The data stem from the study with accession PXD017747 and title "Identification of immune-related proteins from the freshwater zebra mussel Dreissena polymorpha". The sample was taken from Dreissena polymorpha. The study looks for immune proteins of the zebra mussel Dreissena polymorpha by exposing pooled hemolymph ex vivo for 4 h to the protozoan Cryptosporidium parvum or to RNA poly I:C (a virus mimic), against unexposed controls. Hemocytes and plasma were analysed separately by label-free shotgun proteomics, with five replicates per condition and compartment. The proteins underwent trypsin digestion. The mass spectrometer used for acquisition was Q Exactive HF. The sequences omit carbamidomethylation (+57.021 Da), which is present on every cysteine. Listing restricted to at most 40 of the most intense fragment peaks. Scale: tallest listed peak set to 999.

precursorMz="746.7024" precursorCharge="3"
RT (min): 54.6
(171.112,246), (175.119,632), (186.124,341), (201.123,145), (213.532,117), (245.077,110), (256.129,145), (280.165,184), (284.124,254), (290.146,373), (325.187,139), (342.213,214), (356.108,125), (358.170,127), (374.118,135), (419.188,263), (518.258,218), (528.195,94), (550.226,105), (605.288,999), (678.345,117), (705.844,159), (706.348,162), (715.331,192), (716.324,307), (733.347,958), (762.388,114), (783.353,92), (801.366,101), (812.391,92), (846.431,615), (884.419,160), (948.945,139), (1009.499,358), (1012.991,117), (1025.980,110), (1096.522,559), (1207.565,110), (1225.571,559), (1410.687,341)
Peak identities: y1 +R 175.119, y2 +D 290.146, y3 +E 419.188, y4 +V 518.258, y5 +S 605.288, y6 +Q 733.347, y7 +L 846.431, y8 +Y 1009.499, y9 +S 1096.522, y10 +E 1225.571, y12 +GK 1410.687, y12++ 705.844, y13++ +I 762.388, y15++ +ED 884.419, y16++ +E 948.945, b2 +GI 171.112, b3 +K(carb) 342.213, b6 +EED 715.331, b6++ 358.170, y6-NH3 716.324, y10-H2O 1207.565, y17-NH3++ 1025.980, b3-NH3 325.187, internal GK 186.124, internal ED 245.077, internal EED-H2O 356.108, internal EED 374.118, y12++ isotope 706.348
Best hit: GIK(carb)EEDIGKESYLQSVEDR (high)
Chemical formula: C94H152N26O37
Monoisotopic mass: 2237.0812 Da
Precursor error: +1.9 ppm
Share of listed intensity explained: 85%
Protein match: Succinate dehydrogenase [ubiquinone] iron-sulfur subunit, mitochondrial (DPMN_124049, A0A9D4JRV0)
Location: 157-175
Species: Dreissena polymorpha
Precursor neutral mass: 2237.085 Da
Order taken from the database: G1-I2, E5-D6, G8-K9